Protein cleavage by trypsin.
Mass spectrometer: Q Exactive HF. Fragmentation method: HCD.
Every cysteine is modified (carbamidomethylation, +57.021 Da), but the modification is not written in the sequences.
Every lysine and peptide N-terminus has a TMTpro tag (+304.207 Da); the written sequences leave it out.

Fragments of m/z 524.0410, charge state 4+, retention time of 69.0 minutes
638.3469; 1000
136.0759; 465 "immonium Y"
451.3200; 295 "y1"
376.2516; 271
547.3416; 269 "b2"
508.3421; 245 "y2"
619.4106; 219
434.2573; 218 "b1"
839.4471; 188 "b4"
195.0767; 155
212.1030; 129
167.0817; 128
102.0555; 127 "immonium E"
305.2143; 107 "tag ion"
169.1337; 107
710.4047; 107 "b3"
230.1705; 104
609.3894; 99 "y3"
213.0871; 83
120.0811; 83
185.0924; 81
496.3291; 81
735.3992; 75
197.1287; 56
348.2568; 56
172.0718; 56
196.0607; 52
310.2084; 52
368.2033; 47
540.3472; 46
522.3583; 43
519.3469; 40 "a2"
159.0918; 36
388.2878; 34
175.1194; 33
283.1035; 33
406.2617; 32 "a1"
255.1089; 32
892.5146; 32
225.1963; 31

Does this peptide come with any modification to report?
No, none to report.

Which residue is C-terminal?
Lysine, i.e. K.

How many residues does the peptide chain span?
Peptide length = 13 residues.

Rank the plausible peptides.
ELYEIASPNYTGK 99%

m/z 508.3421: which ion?
The peak at m/z 508.3421 is y2: the last 2 residues (GK), charge 1+.

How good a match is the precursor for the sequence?
The computed m/z is 524.0407; the error is therefore +0.5 ppm.

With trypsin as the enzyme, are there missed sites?
No.

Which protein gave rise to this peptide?
(thale cress) hypothetical protein (AT9943_LOCUS16128, A0A7G2EZL9), residues 1487 to 1499; number of other genes with the same peptide: 5.